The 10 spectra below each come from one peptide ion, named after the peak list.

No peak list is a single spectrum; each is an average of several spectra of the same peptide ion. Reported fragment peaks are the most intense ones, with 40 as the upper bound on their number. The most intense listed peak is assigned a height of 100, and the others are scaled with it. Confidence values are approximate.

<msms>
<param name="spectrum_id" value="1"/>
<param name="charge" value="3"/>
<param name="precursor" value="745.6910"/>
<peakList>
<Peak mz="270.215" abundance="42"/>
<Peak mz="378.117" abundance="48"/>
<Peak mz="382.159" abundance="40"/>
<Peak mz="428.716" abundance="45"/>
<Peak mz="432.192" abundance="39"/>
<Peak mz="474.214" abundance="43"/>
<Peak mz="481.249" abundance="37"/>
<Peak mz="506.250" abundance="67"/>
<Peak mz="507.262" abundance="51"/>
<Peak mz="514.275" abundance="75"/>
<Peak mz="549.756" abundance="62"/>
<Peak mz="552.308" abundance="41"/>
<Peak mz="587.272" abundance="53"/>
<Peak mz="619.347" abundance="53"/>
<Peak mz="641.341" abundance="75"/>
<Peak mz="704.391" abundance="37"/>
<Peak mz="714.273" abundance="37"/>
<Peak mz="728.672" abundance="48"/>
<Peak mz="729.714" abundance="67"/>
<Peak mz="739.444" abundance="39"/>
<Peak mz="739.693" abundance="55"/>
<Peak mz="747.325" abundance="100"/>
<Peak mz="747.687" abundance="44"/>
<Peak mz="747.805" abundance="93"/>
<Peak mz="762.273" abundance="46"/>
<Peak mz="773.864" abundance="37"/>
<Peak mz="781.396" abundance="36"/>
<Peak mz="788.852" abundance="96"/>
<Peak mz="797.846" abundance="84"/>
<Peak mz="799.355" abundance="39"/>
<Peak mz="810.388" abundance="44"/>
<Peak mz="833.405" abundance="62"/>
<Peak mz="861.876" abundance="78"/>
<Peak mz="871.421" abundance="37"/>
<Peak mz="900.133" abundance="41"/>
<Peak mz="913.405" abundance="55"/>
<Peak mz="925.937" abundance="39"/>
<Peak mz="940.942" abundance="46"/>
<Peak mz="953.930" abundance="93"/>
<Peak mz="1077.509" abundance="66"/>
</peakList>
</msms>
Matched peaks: 506.250 is y4, 619.347 is y5, 641.341 is b6, 739.693 is precursor-H2O³⁺, 747.325 is y13²⁺, 788.852 is y14-H2O²⁺, 797.846 is y14²⁺, 833.405 is y7, 1077.509 is y9
Likeliest peptide: LEEVAVTTGEEDEDVLLDMK
Estimated probability: 90%

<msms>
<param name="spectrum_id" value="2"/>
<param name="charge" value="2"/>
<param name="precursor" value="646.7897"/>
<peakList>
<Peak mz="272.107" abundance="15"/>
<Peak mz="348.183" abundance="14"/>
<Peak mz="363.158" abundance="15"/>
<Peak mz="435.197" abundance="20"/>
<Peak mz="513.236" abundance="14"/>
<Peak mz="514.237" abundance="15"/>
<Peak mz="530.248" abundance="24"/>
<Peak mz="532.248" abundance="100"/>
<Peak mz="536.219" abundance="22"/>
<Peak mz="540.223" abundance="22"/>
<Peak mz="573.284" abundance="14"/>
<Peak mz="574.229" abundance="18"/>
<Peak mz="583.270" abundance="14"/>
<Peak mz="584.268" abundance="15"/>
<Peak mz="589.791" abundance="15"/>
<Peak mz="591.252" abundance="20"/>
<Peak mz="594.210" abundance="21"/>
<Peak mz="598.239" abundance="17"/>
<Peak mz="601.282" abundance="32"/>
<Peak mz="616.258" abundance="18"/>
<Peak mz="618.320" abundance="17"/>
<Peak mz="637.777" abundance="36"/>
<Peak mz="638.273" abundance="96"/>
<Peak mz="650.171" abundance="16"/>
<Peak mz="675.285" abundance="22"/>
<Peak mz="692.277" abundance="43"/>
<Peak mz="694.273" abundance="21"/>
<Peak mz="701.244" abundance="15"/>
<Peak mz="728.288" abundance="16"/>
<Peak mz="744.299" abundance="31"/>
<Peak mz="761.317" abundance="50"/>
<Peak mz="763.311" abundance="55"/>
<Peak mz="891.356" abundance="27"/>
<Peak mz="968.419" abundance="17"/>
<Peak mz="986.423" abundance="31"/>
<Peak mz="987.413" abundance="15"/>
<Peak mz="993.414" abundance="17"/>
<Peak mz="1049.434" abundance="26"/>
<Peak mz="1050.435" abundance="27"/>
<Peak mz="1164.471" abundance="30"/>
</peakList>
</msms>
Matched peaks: 435.197 is y3, 514.237 is y4-H2O, 530.248 is b5, 532.248 is y4, 573.284 is a6, 574.229 is y10-NH3²⁺, 583.270 is b6-H2O, 584.268 is b6-NH3, 601.282 is b6, 637.777 is precursor-H2O²⁺, 638.273 is precursor-NH3²⁺, 692.277 is y5, 744.299 is b7-NH3, 761.317 is b7, 763.311 is y6, 891.356 is y7, 968.419 is b9-H2O, 986.423 is b9, 987.413 is b9 iso1, 1049.434 is y9, 1050.435 is y9 iso1, 1164.471 is y10
Likeliest peptide: KDGTQAC[Carbamidomethyl]PQC[Carbamidomethyl]K
Estimated probability: 99%

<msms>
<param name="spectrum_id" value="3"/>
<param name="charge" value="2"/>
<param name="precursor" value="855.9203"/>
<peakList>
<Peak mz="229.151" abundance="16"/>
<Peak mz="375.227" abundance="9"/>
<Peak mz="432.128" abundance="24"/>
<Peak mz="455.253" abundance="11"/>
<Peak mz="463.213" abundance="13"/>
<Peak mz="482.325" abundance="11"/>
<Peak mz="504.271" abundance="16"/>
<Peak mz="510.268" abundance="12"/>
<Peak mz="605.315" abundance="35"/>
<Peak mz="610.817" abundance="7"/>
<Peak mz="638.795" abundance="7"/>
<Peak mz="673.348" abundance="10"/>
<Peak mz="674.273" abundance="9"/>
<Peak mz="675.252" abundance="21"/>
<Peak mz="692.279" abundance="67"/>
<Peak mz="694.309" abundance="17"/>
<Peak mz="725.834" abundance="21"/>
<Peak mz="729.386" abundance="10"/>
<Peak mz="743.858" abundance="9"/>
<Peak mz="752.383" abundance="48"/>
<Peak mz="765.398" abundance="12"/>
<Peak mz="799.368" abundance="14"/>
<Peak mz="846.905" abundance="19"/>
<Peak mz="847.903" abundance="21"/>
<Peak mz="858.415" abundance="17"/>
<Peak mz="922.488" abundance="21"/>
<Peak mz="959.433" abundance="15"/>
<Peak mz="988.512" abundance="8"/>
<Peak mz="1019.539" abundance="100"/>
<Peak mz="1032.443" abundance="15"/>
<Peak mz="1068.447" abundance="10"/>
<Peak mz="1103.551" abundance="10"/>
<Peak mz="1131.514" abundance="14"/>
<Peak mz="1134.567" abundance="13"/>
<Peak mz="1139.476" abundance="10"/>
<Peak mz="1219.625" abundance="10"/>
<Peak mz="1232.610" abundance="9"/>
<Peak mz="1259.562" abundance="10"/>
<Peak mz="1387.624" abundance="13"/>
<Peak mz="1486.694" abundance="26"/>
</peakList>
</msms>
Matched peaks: 375.227 is y3, 432.128 is internal SDND, 463.213 is b4, 504.271 is y4, 510.268 is y9²⁺, 605.315 is y5, 674.273 is b6-H2O, 675.252 is b6-NH3, 692.279 is b6, 725.834 is y13²⁺, 752.383 is y6, 799.368 is y14²⁺, 846.905 is precursor-H2O²⁺, 922.488 is y8, 959.433 is b9, 1019.539 is y9, 1134.567 is y10
Likeliest peptide: LFSDNDPGLFTESLR
Estimated probability: 99%

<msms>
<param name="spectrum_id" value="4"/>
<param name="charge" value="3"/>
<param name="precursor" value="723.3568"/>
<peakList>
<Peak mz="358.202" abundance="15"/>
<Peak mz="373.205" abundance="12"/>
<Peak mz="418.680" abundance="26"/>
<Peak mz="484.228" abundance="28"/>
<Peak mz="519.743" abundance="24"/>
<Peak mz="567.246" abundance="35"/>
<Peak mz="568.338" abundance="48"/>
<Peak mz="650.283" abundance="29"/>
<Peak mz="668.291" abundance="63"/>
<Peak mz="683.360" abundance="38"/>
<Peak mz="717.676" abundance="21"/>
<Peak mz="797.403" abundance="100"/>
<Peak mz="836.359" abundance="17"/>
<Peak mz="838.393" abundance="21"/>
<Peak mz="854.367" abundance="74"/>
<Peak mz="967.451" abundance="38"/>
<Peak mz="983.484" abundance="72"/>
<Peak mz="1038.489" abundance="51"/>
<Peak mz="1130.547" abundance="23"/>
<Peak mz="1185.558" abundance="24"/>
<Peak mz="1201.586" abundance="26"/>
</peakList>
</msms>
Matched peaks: 358.202 is y3, 418.680 is b7-H2O²⁺, 484.228 is b8²⁺, 519.743 is b9²⁺, 567.246 is b5, 568.338 is y5, 650.283 is b6-H2O, 668.291 is b6, 683.360 is y6, 717.676 is precursor-NH3³⁺, 797.403 is y7, 836.359 is b7-H2O, 854.367 is b7, 967.451 is b8, 983.484 is y8, 1038.489 is b9, 1130.547 is y9, 1185.558 is b10, 1201.586 is y10
Likeliest peptide: HDNTVTWLAFWNDPINPK
Estimated probability: 99%

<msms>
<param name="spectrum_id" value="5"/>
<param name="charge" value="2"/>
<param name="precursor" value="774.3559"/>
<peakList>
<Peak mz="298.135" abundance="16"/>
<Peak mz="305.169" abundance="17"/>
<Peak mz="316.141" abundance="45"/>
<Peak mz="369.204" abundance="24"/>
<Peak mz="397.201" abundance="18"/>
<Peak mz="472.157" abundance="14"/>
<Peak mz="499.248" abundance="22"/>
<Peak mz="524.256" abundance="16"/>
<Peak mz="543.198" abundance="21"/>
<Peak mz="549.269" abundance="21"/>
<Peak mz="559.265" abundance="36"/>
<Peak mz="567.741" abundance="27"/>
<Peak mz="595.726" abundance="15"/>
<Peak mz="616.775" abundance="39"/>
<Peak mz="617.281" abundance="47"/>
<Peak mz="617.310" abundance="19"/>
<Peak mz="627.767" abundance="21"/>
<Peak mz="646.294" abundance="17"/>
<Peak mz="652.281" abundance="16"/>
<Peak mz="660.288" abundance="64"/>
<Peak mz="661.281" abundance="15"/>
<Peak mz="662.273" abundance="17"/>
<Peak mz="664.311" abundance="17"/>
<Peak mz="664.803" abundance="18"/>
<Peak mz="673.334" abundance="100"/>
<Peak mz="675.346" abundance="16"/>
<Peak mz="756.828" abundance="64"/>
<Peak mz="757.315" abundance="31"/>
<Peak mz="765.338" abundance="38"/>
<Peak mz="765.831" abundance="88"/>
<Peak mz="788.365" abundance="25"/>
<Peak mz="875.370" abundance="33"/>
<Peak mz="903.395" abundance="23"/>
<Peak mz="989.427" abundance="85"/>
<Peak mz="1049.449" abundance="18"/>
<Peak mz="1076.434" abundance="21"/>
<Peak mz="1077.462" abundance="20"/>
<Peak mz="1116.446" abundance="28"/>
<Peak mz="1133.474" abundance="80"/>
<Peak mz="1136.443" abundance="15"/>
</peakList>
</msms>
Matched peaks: 298.135 is b3-H2O, 316.141 is b3, 397.201 is b4-H2O, 559.265 is b6, 616.775 is y15²⁺, 617.281 is y15²⁺ iso1, 646.294 is b7, 660.288 is y16²⁺, 673.334 is y9, 765.338 is precursor-H2O²⁺, 765.831 is precursor-NH3²⁺, 788.365 is y10, 875.370 is b9, 989.427 is b11, 1076.434 is y13, 1116.446 is y14-NH3, 1133.474 is y14
Likeliest peptide: LDSVGSSNDGGGGGGGVR
Estimated probability: 99%

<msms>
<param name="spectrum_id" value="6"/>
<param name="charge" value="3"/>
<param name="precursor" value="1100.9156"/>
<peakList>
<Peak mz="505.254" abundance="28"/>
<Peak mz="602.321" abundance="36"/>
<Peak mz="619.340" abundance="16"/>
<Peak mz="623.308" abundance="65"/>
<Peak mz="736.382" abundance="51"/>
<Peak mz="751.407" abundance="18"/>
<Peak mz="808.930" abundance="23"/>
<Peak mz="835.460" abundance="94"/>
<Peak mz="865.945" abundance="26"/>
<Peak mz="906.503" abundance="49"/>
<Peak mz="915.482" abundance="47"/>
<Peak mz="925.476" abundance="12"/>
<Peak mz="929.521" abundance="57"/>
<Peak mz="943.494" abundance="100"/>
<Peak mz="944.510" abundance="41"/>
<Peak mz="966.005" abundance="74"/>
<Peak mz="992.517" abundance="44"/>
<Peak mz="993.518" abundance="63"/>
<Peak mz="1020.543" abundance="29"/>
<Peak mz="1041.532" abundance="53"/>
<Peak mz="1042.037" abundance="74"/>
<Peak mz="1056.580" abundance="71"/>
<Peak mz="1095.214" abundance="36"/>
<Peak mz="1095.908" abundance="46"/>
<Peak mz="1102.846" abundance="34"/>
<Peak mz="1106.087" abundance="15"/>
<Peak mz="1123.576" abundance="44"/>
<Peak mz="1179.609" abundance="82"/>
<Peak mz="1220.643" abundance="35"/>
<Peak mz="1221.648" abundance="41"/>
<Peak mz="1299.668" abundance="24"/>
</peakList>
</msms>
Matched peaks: 505.254 is y5, 602.321 is b12-NH3²⁺, 623.308 is b6, 736.382 is b7, 751.407 is b15²⁺, 835.460 is b8, 865.945 is b17²⁺, 906.503 is b9, 915.482 is b18²⁺, 925.476 is y9-H2O, 943.494 is y9, 944.510 is y9 iso1, 966.005 is b19²⁺, 992.517 is y19²⁺, 1020.543 is b10, 1056.580 is y10, 1095.214 is precursor-NH3³⁺, 1179.609 is b23²⁺, 1220.643 is b12, 1221.648 is b12 iso1, 1299.668 is y12
Likeliest peptide: HGTEVVLVANSLPALNDVTANELPEVIAEASK
Estimated probability: 90%

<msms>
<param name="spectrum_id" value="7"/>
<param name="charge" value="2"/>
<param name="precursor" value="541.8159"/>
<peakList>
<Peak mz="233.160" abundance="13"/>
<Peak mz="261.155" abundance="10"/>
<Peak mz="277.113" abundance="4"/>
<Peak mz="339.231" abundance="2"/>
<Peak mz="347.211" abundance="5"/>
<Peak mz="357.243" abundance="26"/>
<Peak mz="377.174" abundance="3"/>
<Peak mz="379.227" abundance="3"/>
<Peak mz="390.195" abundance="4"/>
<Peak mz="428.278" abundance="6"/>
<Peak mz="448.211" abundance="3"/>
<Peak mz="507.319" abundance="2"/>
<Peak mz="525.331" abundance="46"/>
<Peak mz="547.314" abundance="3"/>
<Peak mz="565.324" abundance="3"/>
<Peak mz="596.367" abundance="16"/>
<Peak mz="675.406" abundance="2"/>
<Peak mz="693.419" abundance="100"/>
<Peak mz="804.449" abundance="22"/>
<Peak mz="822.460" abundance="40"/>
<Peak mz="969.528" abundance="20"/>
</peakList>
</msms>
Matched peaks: 233.160 is a2, 261.155 is b2, 277.113 is internal FE, 339.231 is y3-H2O, 347.211 is y7²⁺, 357.243 is y3, 379.227 is internal PAPL, 390.195 is b3, 428.278 is y4, 525.331 is y5, 547.314 is internal PAPAPL, 596.367 is y6, 693.419 is y7, 804.449 is y8-H2O, 822.460 is y8, 969.528 is y9
Likeliest peptide: IFEPAPAPLK
Estimated probability: 99%

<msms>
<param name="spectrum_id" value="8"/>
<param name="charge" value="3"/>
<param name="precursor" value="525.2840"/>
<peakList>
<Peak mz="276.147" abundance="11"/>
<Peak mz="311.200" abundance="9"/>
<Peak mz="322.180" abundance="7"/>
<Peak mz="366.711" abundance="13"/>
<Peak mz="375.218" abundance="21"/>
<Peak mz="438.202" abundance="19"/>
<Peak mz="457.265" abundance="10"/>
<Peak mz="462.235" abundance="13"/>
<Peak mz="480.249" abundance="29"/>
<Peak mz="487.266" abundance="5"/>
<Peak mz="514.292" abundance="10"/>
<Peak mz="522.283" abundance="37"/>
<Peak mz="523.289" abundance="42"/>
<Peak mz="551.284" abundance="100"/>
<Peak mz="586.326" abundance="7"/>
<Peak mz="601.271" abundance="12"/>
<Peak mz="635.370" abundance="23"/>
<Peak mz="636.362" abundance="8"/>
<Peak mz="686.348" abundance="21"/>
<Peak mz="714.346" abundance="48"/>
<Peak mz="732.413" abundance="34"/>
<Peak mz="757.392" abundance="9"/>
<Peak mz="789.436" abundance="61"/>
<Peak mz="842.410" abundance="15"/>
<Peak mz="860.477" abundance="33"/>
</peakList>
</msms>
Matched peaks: 276.147 is y2, 322.180 is b3, 366.711 is y6²⁺, 375.218 is y3, 462.235 is b5-H2O, 480.249 is b5, 522.283 is y4, 523.289 is a6, 551.284 is b6, 635.370 is y5, 636.362 is y5 iso1, 686.348 is a7, 714.346 is b7, 732.413 is y6, 789.436 is y7, 842.410 is b9, 860.477 is y8
Likeliest peptide: HAITGAYAGPIFVEK
Estimated probability: 99%

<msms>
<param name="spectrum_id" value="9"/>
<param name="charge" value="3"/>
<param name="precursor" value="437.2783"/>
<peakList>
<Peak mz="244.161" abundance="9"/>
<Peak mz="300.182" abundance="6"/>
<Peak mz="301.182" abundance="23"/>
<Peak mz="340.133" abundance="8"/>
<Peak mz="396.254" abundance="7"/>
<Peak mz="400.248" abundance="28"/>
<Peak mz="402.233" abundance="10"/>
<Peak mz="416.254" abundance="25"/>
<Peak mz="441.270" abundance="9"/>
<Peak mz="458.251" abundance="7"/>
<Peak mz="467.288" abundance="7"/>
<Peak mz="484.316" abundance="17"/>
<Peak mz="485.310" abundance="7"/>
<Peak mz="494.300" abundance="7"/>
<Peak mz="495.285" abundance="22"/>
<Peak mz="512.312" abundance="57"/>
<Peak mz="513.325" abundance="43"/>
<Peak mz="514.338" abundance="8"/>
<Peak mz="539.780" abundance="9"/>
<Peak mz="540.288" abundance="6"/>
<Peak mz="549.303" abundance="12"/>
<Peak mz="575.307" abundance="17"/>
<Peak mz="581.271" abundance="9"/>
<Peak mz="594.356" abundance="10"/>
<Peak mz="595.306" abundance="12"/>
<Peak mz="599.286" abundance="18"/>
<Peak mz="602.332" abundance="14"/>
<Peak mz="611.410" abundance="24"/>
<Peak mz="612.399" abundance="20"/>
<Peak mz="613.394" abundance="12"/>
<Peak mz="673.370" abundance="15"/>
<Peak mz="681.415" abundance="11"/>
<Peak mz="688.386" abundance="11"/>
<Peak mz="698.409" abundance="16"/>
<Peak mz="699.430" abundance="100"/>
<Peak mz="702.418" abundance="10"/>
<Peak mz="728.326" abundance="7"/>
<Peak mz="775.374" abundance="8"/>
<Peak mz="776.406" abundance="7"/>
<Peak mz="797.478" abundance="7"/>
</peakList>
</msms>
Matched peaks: 244.161 is y2, 300.182 is internal SVI, 301.182 is y3, 400.248 is y4, 441.270 is b4, 484.316 is a5, 494.300 is b5-H2O, 495.285 is b5-NH3, 512.312 is b5, 513.325 is y5, 514.338 is y5 iso1, 594.356 is b6-NH3, 612.399 is y6, 613.394 is y6 iso1, 681.415 is y7-H2O, 698.409 is b7, 699.430 is y7, 797.478 is b8
Likeliest peptide: KVVNAVSVIVGPK
Estimated probability: 99%

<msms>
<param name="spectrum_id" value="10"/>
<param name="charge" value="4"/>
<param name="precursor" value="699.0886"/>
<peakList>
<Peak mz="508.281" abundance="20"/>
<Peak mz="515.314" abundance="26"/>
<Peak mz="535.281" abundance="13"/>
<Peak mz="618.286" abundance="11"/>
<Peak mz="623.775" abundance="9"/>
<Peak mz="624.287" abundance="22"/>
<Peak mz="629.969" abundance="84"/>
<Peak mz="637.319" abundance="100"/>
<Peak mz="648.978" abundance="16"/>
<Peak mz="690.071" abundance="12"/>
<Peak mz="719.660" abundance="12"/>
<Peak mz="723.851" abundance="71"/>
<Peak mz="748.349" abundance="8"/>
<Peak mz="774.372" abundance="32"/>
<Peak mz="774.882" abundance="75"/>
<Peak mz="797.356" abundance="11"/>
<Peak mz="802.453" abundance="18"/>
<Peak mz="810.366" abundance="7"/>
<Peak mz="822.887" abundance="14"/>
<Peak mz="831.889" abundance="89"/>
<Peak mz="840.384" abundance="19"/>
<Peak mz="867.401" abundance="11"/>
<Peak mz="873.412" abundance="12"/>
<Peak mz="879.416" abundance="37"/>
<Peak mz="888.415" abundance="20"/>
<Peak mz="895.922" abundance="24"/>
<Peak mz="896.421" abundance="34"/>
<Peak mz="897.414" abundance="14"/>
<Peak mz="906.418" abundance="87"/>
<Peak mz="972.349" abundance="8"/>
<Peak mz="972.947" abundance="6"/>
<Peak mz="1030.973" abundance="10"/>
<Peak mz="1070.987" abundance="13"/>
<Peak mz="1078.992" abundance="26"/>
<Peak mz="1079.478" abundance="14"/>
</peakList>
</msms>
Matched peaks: 508.281 is b5, 515.314 is y5, 623.775 is b12²⁺, 629.969 is y17³⁺, 637.319 is b6, 648.978 is y18³⁺, 719.660 is y20³⁺, 723.851 is y13²⁺, 774.372 is y14²⁺, 802.453 is y8, 822.887 is y15-H2O²⁺, 831.889 is y15²⁺, 888.415 is b9-H2O, 895.922 is y16²⁺, 896.421 is y16²⁺ iso1, 906.418 is b9, 972.947 is y18²⁺, 1078.992 is y20²⁺, 1079.478 is y20²⁺ iso1
Likeliest peptide: GTVIHEPN[Deamidated]GPQDTSQYEHSSIPATVK
Estimated probability: 90%

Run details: Sample from Zea mays. The experiment used CID for fragmentation.